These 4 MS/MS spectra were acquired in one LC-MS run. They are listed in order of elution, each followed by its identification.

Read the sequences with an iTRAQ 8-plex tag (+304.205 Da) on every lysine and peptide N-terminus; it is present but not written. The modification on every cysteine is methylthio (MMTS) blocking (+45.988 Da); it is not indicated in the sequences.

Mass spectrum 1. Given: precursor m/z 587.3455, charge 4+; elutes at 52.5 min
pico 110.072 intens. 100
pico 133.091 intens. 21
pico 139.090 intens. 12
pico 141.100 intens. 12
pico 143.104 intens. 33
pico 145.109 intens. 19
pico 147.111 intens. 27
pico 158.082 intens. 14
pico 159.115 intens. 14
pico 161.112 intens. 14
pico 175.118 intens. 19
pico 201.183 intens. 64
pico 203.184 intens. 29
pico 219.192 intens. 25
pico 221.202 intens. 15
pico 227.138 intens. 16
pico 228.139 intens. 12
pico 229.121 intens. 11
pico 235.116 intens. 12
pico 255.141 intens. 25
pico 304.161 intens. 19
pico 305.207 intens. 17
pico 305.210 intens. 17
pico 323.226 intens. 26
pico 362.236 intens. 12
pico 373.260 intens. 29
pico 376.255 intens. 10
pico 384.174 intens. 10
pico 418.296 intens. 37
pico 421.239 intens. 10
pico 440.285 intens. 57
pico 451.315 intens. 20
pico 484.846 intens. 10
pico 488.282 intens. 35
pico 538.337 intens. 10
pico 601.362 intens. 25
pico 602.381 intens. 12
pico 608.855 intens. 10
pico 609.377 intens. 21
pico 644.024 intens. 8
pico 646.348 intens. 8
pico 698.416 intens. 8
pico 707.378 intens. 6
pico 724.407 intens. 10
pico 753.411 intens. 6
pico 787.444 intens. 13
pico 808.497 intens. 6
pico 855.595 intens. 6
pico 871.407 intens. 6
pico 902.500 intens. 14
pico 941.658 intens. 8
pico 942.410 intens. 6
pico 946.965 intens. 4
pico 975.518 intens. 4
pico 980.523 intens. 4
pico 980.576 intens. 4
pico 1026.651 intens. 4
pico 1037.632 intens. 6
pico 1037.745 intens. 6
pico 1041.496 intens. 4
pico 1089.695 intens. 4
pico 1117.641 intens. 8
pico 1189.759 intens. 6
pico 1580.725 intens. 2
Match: LRAPIICVLGHVDTGK
How sure: 90%
Not ruled out: n/a
Modifications: only the fixed ones
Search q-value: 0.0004
Neutral mass: 2345.353 Da
Residues the ladder does not order: R2-A3, P4-C7, L9-V12, T14-G15
Peaks accounted for:
pico 110.072 intens. 100 (Imm-H)
pico 133.091 intens. 21 (unknown)
pico 139.090 intens. 12 (unknown)
pico 141.100 intens. 12 (unknown)
pico 143.104 intens. 33 (unknown)
pico 145.109 intens. 19 (unknown)
pico 147.111 intens. 27 (unknown)
pico 158.082 intens. 14 (unknown)
pico 159.115 intens. 14 (unknown)
pico 161.112 intens. 14 (unknown)
pico 175.118 intens. 19 (unknown)
pico 201.183 intens. 64 (unknown)
pico 203.184 intens. 29 (unknown)
pico 219.192 intens. 25 (unknown)
pico 221.202 intens. 15 (unknown)
pico 227.138 intens. 16 (unknown)
pico 228.139 intens. 12 (unknown)
pico 229.121 intens. 11 (unknown)
pico 235.116 intens. 12 (unknown)
pico 255.141 intens. 25 (unknown)
pico 304.161 intens. 19 (unknown)
pico 305.207 intens. 17 (unknown)
pico 305.210 intens. 17 (tag ion)
pico 323.226 intens. 26 (b3 2+)
pico 362.236 intens. 12 (unknown)
pico 373.260 intens. 29 (unknown)
pico 376.255 intens. 10 (unknown)
pico 384.174 intens. 10 (unknown)
pico 418.296 intens. 37 (b1)
pico 421.239 intens. 10 (unknown)
pico 440.285 intens. 57 (unknown)
pico 451.315 intens. 20 (y1)
pico 484.846 intens. 10 (unknown)
pico 488.282 intens. 35 (unknown)
pico 538.337 intens. 10 (unknown)
pico 601.362 intens. 25 (unknown)
pico 602.381 intens. 12 (unknown)
pico 608.855 intens. 10 (b8 2+)
pico 609.377 intens. 21 (y3)
pico 644.024 intens. 8 (unknown)
pico 646.348 intens. 8 (unknown)
pico 698.416 intens. 8 (unknown)
pico 707.378 intens. 6 (y4-NH3)
pico 724.407 intens. 10 (y4)
pico 753.411 intens. 6 (unknown)
pico 787.444 intens. 13 (unknown)
pico 808.497 intens. 6 (unknown)
pico 855.595 intens. 6 (unknown)
pico 871.407 intens. 6 (unknown)
pico 902.500 intens. 14 (unknown)
pico 941.658 intens. 8 (unknown)
pico 942.410 intens. 6 (unknown)
pico 946.965 intens. 4 (unknown)
pico 975.518 intens. 4 (unknown)
pico 980.523 intens. 4 (unknown)
pico 980.576 intens. 4 (unknown)
pico 1026.651 intens. 4 (unknown)
pico 1037.632 intens. 6 (unknown)
pico 1037.745 intens. 6 (unknown)
pico 1041.496 intens. 4 (unknown)
pico 1089.695 intens. 4 (unknown)
pico 1117.641 intens. 8 (b7)
pico 1189.759 intens. 6 (unknown)
pico 1580.725 intens. 2 (unknown)

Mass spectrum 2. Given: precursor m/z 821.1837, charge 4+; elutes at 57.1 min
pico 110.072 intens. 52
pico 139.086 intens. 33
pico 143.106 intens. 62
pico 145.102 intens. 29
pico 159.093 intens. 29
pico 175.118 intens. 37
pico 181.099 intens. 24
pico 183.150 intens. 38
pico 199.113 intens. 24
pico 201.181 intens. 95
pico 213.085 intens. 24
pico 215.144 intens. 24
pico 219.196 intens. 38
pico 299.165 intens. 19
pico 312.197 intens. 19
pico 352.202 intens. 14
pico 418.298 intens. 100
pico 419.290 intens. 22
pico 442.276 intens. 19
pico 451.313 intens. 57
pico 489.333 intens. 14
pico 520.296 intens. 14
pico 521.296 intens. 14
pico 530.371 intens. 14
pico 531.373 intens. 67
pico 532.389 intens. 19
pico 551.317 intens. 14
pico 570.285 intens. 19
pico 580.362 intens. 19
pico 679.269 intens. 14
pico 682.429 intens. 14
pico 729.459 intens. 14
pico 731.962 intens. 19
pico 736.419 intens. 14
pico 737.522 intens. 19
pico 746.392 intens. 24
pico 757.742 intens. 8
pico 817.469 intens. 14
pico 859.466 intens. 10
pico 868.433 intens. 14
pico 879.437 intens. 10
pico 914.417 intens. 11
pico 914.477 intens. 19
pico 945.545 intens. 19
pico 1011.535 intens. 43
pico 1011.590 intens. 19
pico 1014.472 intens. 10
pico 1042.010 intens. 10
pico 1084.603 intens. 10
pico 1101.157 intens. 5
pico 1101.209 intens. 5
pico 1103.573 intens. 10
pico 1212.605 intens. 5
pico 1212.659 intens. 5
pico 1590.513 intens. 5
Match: KLGIDDLVHFDFM(ox)DPPAPETLMR
How sure: 90%
Not ruled out: n/a
Modifications: oxidation on M13
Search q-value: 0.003
Neutral mass: 3280.706 Da
Residues the ladder does not order: L2-L7, H9-D14, P16-A17, P18-E19, T20-M22
Peaks accounted for:
pico 110.072 intens. 52 (Imm-H)
pico 139.086 intens. 33 (unknown)
pico 143.106 intens. 62 (unknown)
pico 145.102 intens. 29 (unknown)
pico 159.093 intens. 29 (unknown)
pico 175.118 intens. 37 (y1)
pico 181.099 intens. 24 (unknown)
pico 183.150 intens. 38 (unknown)
pico 199.113 intens. 24 (unknown)
pico 201.181 intens. 95 (unknown)
pico 213.085 intens. 24 (unknown)
pico 215.144 intens. 24 (unknown)
pico 219.196 intens. 38 (unknown)
pico 299.165 intens. 19 (unknown)
pico 312.197 intens. 19 (unknown)
pico 352.202 intens. 14 (unknown)
pico 418.298 intens. 100 (unknown)
pico 419.290 intens. 22 (unknown)
pico 442.276 intens. 19 (unknown)
pico 451.313 intens. 57 (unknown)
pico 489.333 intens. 14 (unknown)
pico 520.296 intens. 14 (y4)
pico 521.296 intens. 14 (unknown)
pico 530.371 intens. 14 (unknown)
pico 531.373 intens. 67 (unknown)
pico 532.389 intens. 19 (unknown)
pico 551.317 intens. 14 (unknown)
pico 570.285 intens. 19 (unknown)
pico 580.362 intens. 19 (unknown)
pico 679.269 intens. 14 (unknown)
pico 682.429 intens. 14 (b7 2+)
pico 729.459 intens. 14 (unknown)
pico 731.962 intens. 19 (b8 2+)
pico 736.419 intens. 14 (unknown)
pico 737.522 intens. 19 (b1)
pico 746.392 intens. 24 (y6)
pico 757.742 intens. 8 (b14 3+)
pico 817.469 intens. 14 (unknown)
pico 859.466 intens. 10 (unknown)
pico 868.433 intens. 14 (unknown)
pico 879.437 intens. 10 (unknown)
pico 914.417 intens. 11 (unknown)
pico 914.477 intens. 19 (y8)
pico 945.545 intens. 19 (unknown)
pico 1011.535 intens. 43 (y9)
pico 1011.590 intens. 19 (unknown)
pico 1014.472 intens. 10 (unknown)
pico 1042.010 intens. 10 (unknown)
pico 1084.603 intens. 10 (unknown)
pico 1101.157 intens. 5 (unknown)
pico 1101.209 intens. 5 (unknown)
pico 1103.573 intens. 10 (unknown)
pico 1212.605 intens. 5 (unknown)
pico 1212.659 intens. 5 (unknown)
pico 1590.513 intens. 5 (unknown)

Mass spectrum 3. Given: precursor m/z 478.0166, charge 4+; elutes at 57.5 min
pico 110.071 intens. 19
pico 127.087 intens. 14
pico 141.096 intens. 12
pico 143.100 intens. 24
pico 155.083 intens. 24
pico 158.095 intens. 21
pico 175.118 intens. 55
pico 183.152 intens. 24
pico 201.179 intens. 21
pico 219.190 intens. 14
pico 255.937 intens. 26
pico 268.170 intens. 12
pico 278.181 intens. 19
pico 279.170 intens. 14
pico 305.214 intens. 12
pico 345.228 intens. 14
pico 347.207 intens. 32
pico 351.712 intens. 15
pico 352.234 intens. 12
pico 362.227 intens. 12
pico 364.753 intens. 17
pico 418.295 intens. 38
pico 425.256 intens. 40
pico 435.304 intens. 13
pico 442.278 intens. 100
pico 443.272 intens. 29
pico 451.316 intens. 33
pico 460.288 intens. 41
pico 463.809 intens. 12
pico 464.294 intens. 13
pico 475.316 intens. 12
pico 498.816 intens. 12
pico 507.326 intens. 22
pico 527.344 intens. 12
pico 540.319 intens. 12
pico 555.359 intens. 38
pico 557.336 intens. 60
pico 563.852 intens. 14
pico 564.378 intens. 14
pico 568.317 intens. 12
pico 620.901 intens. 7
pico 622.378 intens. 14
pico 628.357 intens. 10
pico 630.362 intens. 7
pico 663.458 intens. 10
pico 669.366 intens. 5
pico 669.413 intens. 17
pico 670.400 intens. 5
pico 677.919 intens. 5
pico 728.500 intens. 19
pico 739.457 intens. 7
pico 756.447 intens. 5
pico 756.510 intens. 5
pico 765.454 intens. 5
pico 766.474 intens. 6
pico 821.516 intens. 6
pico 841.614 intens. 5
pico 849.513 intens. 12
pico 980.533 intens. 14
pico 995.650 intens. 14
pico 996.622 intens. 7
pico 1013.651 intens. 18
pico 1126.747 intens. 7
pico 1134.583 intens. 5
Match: LHFFMPGFAPLTAR
How sure: 99%
Not ruled out: n/a
Modifications: only the fixed ones
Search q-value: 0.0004
Neutral mass: 1908.037 Da
Residues the ladder does not order: P6-A9, T12-A13
Peaks accounted for:
pico 110.071 intens. 19 (Imm-H)
pico 127.087 intens. 14 (internal-PG-CO)
pico 141.096 intens. 12 (unknown)
pico 143.100 intens. 24 (unknown)
pico 155.083 intens. 24 (internal-PG)
pico 158.095 intens. 21 (y1-NH3)
pico 175.118 intens. 55 (y1)
pico 183.152 intens. 24 (unknown)
pico 201.179 intens. 21 (unknown)
pico 219.190 intens. 14 (unknown)
pico 255.937 intens. 26 (unknown)
pico 268.170 intens. 12 (unknown)
pico 278.181 intens. 19 (b2 2+)
pico 279.170 intens. 14 (y5 2+)
pico 305.214 intens. 12 (tag ion)
pico 345.228 intens. 14 (unknown)
pico 347.207 intens. 32 (y3)
pico 351.712 intens. 15 (b3 2+)
pico 352.234 intens. 12 (unknown)
pico 362.227 intens. 12 (unknown)
pico 364.753 intens. 17 (unknown)
pico 418.295 intens. 38 (b1)
pico 425.256 intens. 40 (b4 2+)
pico 435.304 intens. 13 (unknown)
pico 442.278 intens. 100 (y4-H2O)
pico 443.272 intens. 29 (unknown)
pico 451.316 intens. 33 (unknown)
pico 460.288 intens. 41 (y4)
pico 463.809 intens. 12 (unknown)
pico 464.294 intens. 13 (unknown)
pico 475.316 intens. 12 (unknown)
pico 498.816 intens. 12 (unknown)
pico 507.326 intens. 22 (unknown)
pico 527.344 intens. 12 (unknown)
pico 540.319 intens. 12 (y5-NH3)
pico 555.359 intens. 38 (b2)
pico 557.336 intens. 60 (y5)
pico 563.852 intens. 14 (unknown)
pico 564.378 intens. 14 (unknown)
pico 568.317 intens. 12 (unknown)
pico 620.901 intens. 7 (unknown)
pico 622.378 intens. 14 (unknown)
pico 628.357 intens. 10 (unknown)
pico 630.362 intens. 7 (unknown)
pico 663.458 intens. 10 (unknown)
pico 669.366 intens. 5 (unknown)
pico 669.413 intens. 17 (unknown)
pico 670.400 intens. 5 (unknown)
pico 677.919 intens. 5 (unknown)
pico 728.500 intens. 19 (unknown)
pico 739.457 intens. 7 (unknown)
pico 756.447 intens. 5 (unknown)
pico 756.510 intens. 5 (unknown)
pico 765.454 intens. 5 (unknown)
pico 766.474 intens. 6 (unknown)
pico 821.516 intens. 6 (unknown)
pico 841.614 intens. 5 (unknown)
pico 849.513 intens. 12 (unknown)
pico 980.533 intens. 14 (b5)
pico 995.650 intens. 14 (unknown)
pico 996.622 intens. 7 (unknown)
pico 1013.651 intens. 18 (unknown)
pico 1126.747 intens. 7 (unknown)
pico 1134.583 intens. 5 (unknown)

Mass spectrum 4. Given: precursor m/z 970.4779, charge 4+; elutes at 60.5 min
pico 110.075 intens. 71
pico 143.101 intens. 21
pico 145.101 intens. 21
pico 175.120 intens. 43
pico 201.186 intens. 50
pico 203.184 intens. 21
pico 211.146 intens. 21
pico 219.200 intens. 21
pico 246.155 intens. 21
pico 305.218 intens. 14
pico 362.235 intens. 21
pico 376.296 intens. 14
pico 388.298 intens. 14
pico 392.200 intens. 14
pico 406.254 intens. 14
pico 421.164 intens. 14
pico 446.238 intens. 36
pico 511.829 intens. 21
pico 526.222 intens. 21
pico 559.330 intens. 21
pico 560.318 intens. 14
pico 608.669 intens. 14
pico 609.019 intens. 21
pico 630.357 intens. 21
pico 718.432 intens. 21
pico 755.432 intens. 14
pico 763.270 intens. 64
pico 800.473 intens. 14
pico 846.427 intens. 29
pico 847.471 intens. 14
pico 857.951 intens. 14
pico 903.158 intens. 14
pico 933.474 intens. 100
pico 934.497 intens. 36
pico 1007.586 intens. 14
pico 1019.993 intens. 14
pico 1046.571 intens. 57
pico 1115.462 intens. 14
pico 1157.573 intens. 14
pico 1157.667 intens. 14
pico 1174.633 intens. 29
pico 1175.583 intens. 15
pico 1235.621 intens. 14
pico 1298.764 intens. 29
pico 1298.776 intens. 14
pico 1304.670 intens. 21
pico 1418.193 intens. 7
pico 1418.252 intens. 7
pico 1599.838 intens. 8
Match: AKVDEFPLCGHMVSDEYEQLSSEALEAAR
How sure: 90%
Not ruled out: n/a
Modifications: only the fixed ones
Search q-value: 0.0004
Neutral mass: 3877.882 Da
Residues the ladder does not order: A1-D4, E5-F6, P7-G10, H11-E18, S22-E23, E26-A27
Peaks accounted for:
pico 110.075 intens. 71 (Imm-H)
pico 143.101 intens. 21 (unknown)
pico 145.101 intens. 21 (unknown)
pico 175.120 intens. 43 (y1)
pico 201.186 intens. 50 (unknown)
pico 203.184 intens. 21 (unknown)
pico 211.146 intens. 21 (unknown)
pico 219.200 intens. 21 (unknown)
pico 246.155 intens. 21 (y2)
pico 305.218 intens. 14 (unknown)
pico 362.235 intens. 21 (unknown)
pico 376.296 intens. 14 (unknown)
pico 388.298 intens. 14 (unknown)
pico 392.200 intens. 14 (unknown)
pico 406.254 intens. 14 (unknown)
pico 421.164 intens. 14 (unknown)
pico 446.238 intens. 36 (y4)
pico 511.829 intens. 21 (b4 2+)
pico 526.222 intens. 21 (unknown)
pico 559.330 intens. 21 (y5)
pico 560.318 intens. 14 (unknown)
pico 608.669 intens. 14 (unknown)
pico 609.019 intens. 21 (unknown)
pico 630.357 intens. 21 (y6)
pico 718.432 intens. 21 (unknown)
pico 755.432 intens. 14 (unknown)
pico 763.270 intens. 64 (unknown)
pico 800.473 intens. 14 (unknown)
pico 846.427 intens. 29 (y8)
pico 847.471 intens. 14 (unknown)
pico 857.951 intens. 14 (b10 2+)
pico 903.158 intens. 14 (unknown)
pico 933.474 intens. 100 (y9)
pico 934.497 intens. 36 (unknown)
pico 1007.586 intens. 14 (unknown)
pico 1019.993 intens. 14 (unknown)
pico 1046.571 intens. 57 (y10)
pico 1115.462 intens. 14 (unknown)
pico 1157.573 intens. 14 (y11-NH3)
pico 1157.667 intens. 14 (unknown)
pico 1174.633 intens. 29 (y11)
pico 1175.583 intens. 15 (unknown)
pico 1235.621 intens. 14 (b28 3+)
pico 1298.764 intens. 29 (b6)
pico 1298.776 intens. 14 (unknown)
pico 1304.670 intens. 21 (unknown)
pico 1418.193 intens. 7 (unknown)
pico 1418.252 intens. 7 (unknown)
pico 1599.838 intens. 8 (unknown)

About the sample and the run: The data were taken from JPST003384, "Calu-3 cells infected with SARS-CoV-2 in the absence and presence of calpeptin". Derived from Homo sapiens. Experimental condition: strain: Calu-3; material: cells. The peptides result from digestion with trypsin. For these measurements the instrument was TripleTOF 5600.